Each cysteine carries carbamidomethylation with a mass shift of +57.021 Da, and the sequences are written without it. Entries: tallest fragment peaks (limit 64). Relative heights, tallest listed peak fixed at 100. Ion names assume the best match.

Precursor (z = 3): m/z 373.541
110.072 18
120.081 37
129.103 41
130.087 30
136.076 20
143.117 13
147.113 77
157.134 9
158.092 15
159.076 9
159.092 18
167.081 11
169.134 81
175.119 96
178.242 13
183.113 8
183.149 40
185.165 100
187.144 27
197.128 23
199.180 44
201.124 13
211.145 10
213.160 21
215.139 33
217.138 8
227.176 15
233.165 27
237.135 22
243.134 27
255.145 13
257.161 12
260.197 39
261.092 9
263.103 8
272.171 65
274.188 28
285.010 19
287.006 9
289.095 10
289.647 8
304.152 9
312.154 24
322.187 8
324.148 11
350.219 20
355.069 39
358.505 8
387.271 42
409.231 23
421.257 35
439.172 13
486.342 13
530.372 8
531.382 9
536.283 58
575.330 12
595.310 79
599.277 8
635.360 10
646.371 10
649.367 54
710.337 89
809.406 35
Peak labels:
- y1, 175.12
- y2, 272.17
- y3, 409.23
- y4, 595.31
- y5, 710.34
- y6, 809.41
- b2, 213.16
- y1-NH3, 158.09
- y2-NH3, 255.15
- y4-NH3++, 289.65
- a2, 185.17
- int. PVD, 312.15
- int. DWH, 439.17
- imm(H), 110.07
- imm(W), 159.09
Top candidate: LVPVDWHPR
Probability: 99%
Molecular formula: C53H79N15O12
Monoisotopic mass: 1117.6033 Da
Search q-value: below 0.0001
Protein: Uncharacterized protein (Moth_1941, Q2RH50)

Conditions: Species: Moorella thermoacetica ATCC 39073. Conditions of this sample: strain: ATCC 39073. The digestion used trypsin. Spectra from Orbitrap Fusion Lumos, fragmentation method HCD.